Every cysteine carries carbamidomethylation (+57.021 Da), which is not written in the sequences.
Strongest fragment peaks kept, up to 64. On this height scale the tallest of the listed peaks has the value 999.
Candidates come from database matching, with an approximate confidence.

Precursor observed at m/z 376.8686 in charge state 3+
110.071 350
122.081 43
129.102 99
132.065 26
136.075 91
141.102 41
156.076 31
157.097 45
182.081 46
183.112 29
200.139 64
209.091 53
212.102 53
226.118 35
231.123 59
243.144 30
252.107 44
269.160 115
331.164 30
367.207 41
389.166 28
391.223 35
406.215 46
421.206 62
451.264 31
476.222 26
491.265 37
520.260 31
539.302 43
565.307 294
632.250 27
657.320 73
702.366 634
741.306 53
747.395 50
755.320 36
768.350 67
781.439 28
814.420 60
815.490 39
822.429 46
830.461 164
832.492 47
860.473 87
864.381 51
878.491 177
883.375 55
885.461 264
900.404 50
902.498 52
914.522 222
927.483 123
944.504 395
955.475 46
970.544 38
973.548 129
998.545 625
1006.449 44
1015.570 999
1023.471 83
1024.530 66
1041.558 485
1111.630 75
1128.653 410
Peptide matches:
#1 SPNKHNRLY: 0.99
Molecular formula: C49H77N17O14; Matched intensity: 36%; Backbone bonds with an ion: 7 of 8; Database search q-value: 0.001; Source protein: Elongation factor 2 (EEF2, P13639); Protein positions: 595-603; Observed mass: 1127.584 Da; Order not fixed by the main ion series: R7-L8
Fragment ions: 110.071 immonium H, 136.075 immonium Y, 157.097 a2, 182.081 y1, 451.264 y3, 565.307 y4, 702.366 y5, 747.395 int PNKHNR, 830.461 y6, 927.483 y7-17, 944.504 y7, 1024.530 y8-17, 1041.558 y8

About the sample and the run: Experimental condition: organism: Homo sapiens infected with Mycobacterium bovis BCG; strain: THP-1; material: macrophage-like cells (PMA-differentiated); treatment: infection with BCG-GFP; extract: HLA class I-bound peptides (W6/32 immunoprecipitation); fraction: pooled odd HPLC fractions. Keep in mind that nobody digested this sample with a protease before measuring it. Analysis was carried out on Orbitrap Fusion Lumos.